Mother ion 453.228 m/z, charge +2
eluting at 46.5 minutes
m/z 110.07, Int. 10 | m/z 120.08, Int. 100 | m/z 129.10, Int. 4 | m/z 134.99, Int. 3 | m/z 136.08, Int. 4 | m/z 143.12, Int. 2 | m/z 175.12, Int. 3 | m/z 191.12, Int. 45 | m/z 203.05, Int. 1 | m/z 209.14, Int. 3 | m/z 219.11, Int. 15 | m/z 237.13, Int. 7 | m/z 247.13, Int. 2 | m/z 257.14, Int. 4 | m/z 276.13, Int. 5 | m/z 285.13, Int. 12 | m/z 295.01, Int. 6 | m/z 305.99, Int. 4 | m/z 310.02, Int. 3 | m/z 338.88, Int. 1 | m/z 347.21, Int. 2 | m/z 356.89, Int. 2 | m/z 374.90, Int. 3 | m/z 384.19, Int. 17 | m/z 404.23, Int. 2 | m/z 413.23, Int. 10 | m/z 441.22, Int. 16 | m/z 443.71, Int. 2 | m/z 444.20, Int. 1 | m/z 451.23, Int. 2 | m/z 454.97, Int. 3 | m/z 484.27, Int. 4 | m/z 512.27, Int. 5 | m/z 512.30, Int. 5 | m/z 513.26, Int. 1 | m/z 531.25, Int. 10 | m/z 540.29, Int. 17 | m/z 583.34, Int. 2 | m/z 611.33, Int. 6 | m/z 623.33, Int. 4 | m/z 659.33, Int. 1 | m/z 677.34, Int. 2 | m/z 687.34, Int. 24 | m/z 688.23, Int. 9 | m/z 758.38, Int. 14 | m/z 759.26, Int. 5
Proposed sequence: FAGVFHVE [99%]
Chemical formula: C44H60N10O11 | Monoisotopic mass: 904.4443 Da | Intensity explained: 71% | Cleavages seen: 6 of 7 | Taxon: Homo sapiens
Fragment assignments:
m/z 110.07, Int. 10 [imm(H)] | m/z 120.08, Int. 100 [imm(F)] | m/z 129.10, Int. 4 [?] | m/z 134.99, Int. 3 [?] | m/z 136.08, Int. 4 [?] | m/z 143.12, Int. 2 [?] | m/z 175.12, Int. 3 [?] | m/z 191.12, Int. 45 [a2] | m/z 203.05, Int. 1 [?] | m/z 209.14, Int. 3 [internal-HV-CO] | m/z 219.11, Int. 15 [b2] | m/z 237.13, Int. 7 [internal-HV] | m/z 247.13, Int. 2 [y2] | m/z 257.14, Int. 4 [internal-FH-CO] | m/z 276.13, Int. 5 [b3] | m/z 285.13, Int. 12 [internal-FH] | m/z 295.01, Int. 6 [?] | m/z 305.99, Int. 4 [?] | m/z 310.02, Int. 3 [?] | m/z 338.88, Int. 1 [?] | m/z 347.21, Int. 2 [?] | m/z 356.89, Int. 2 [?] | m/z 374.90, Int. 3 [?] | m/z 384.19, Int. 17 [y3] | m/z 404.23, Int. 2 [?] | m/z 413.23, Int. 10 [?] | m/z 441.22, Int. 16 [internal-GVFH] | m/z 443.71, Int. 2 [?] | m/z 444.20, Int. 1 [?] | m/z 451.23, Int. 2 [?] | m/z 454.97, Int. 3 [?] | m/z 484.27, Int. 4 [?] | m/z 512.27, Int. 5 [?] | m/z 512.30, Int. 5 [?] | m/z 513.26, Int. 1 [?] | m/z 531.25, Int. 10 [y4] | m/z 540.29, Int. 17 [?] | m/z 583.34, Int. 2 [?] | m/z 611.33, Int. 6 [?] | m/z 623.33, Int. 4 [?] | m/z 659.33, Int. 1 [b6] | m/z 677.34, Int. 2 [?] | m/z 687.34, Int. 24 [y6] | m/z 688.23, Int. 9 [?] | m/z 758.38, Int. 14 [y7] | m/z 759.26, Int. 5 [?]

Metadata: The sample analysed here came from Homo sapiens. Tandem mass spectra were obtained by HCD.